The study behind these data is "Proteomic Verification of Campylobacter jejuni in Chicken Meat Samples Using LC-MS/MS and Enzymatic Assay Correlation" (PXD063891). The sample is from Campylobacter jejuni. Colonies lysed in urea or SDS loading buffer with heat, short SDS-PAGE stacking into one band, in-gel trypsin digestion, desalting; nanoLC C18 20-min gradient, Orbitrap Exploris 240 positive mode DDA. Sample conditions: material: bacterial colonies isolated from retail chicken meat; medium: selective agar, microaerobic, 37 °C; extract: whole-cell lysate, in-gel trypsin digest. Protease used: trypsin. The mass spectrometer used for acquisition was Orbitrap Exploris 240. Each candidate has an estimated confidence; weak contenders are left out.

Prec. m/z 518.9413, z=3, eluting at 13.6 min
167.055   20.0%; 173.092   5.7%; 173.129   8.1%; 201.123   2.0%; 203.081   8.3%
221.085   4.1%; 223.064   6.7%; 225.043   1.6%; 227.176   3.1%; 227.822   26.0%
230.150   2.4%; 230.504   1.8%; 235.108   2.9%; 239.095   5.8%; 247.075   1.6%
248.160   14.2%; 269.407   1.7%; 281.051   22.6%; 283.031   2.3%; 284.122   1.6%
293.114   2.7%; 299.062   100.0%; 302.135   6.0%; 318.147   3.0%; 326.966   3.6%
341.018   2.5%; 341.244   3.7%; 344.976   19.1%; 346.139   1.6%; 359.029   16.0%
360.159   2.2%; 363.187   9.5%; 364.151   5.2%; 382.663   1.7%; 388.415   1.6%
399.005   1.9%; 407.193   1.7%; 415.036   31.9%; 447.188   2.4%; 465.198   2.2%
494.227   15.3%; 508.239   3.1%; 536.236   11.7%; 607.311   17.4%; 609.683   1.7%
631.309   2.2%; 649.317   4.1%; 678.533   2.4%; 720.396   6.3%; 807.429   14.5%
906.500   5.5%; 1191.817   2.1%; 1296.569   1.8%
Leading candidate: TAEYAIVSLIMDTK [almost certain, 99%]
Mods: none
Monoisotopic mass: 1553.8011 Da
Mass error: +0.6 ppm
Cleavages seen: 11 of 13
Neutral mass: 1553.802 Da
Peak annotations:
b2: 173.092
y2-H2O: 230.150
y2: 248.160
b3-H2O: 284.122
b3: 302.135
int(AEY-H2O): 346.139
int(IMD): 360.159
y3: 363.187
int(AEY): 364.151
b4-H2O: 447.188
b4: 465.198
y4: 494.227
a5: 508.239
b5: 536.236
y5: 607.311
b6-H2O: 631.309
b6: 649.317
y6: 720.396
y7: 807.429
y8: 906.500